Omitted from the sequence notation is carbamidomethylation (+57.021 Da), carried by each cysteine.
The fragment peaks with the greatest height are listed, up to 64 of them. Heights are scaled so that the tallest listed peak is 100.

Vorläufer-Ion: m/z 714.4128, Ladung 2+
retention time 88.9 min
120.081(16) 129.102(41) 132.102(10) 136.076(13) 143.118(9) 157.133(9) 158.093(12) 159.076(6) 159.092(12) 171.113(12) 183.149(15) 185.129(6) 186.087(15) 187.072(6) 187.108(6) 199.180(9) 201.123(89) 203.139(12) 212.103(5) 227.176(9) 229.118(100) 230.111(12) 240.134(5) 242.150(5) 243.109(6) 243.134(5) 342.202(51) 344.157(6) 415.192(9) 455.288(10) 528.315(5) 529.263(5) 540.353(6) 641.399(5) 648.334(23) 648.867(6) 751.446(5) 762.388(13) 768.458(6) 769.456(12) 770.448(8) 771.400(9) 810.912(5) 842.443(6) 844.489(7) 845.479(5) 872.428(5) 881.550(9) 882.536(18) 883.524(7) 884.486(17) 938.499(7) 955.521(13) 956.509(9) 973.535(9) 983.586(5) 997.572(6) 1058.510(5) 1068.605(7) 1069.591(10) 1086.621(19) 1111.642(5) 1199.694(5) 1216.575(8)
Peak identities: y1 = 132.102, int(GI-28) = 143.118, int(NA-28) = 158.093, int(GI) = 171.113, y2-18 = 185.129, int(NA) = 186.087, int(LI-28) = 199.180, a2 = 201.123, y2 = 203.139, int(LI) = 227.176, b2 = 229.118, int(QN) = 243.109, int(LQ(deam)) = 243.134, b3 = 342.202, int(TQN) = 344.157, int(TQNA) = 415.192, b4 = 455.288, y5-17 = 529.263, b12^2+ = 648.867, b7-18 = 751.446, b7 = 769.456, y8 = 844.489, b8 = 882.536, y9-18 = 955.521, y9-17 = 956.509, y9 = 973.535, b9 = 983.586, y10-18 = 1068.605, y10-17 = 1069.591, y10 = 1086.621, b10 = 1111.642, y11 = 1199.694
Proposed peptide: DLILQ(deam)KGITQNAL
Conf.: 0.75
Runners-up: DLILQKGITQ(deam)NAL, 0.10; other, 0.15
The site of the modification is ambiguous.

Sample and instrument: The peptides result from digestion with Asp-N. Data were collected with HCD fragmentation on Orbitrap Exploris 480.